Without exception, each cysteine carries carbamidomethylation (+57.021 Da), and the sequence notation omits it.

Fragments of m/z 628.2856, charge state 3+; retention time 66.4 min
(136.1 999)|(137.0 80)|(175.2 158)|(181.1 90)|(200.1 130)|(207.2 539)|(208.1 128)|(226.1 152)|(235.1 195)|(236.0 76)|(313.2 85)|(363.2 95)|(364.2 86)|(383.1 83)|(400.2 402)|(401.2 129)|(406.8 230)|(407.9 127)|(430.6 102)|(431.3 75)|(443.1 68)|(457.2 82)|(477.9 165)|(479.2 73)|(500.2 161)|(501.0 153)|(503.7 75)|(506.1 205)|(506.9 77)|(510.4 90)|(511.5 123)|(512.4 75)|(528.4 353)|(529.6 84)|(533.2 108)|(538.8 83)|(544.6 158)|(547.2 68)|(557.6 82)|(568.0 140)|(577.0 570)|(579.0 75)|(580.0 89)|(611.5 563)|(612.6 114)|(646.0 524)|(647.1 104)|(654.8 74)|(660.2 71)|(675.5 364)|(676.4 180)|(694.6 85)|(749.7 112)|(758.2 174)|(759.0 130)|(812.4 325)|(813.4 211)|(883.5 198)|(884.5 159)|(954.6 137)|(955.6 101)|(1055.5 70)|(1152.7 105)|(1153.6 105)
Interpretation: YAQNSS[+79.9663]PTAAHFQPQR
Match confidence: confident
PTMs: phosphorylation on S6
Calculated mass: 1881.8159 Da
Matched intensity: 58%
Protein match: Serine/threonine-protein kinase CLA4 (CLA4, P48562)
Protein's organism: Saccharomyces cerevisiae
Precursor neutral mass: 1881.835 Da
Order taken from the database: Y1-A2, N4-S5, F12-Q13, P14-Q15
Fragment assignments:
136.1	Imm-Y
175.2	y(1)
207.2	a(2)
235.1	b(2)
363.2	b(3)
400.2	y(3)
401.2	y(3) M+1
406.8	y(6)++
477.9	y(8)++
510.4	y(4)-H2O
528.4	y(4) or y(9)++
547.2	b(5)-NH3
577.0	y(10)++
611.5	y(11)-H3PO4++
654.8	y(12)-H3PO4++
660.2	y(11)++
675.5	y(5)
676.4	y(5) M+1
812.4	y(6)
813.4	y(6) M+1
883.5	y(7)
954.6	y(8)
955.6	y(8) M+1
1055.5	y(9)
1152.7	y(10)

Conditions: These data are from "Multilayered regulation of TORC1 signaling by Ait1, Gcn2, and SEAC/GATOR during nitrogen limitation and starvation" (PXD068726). The sample was prepared from Saccharomyces cerevisiae. Enzyme used for proteolysis: trypsin. For these measurements the instrument was Orbitrap Fusion Lumos. Expect fragment mass errors of up to 0.5 m/z.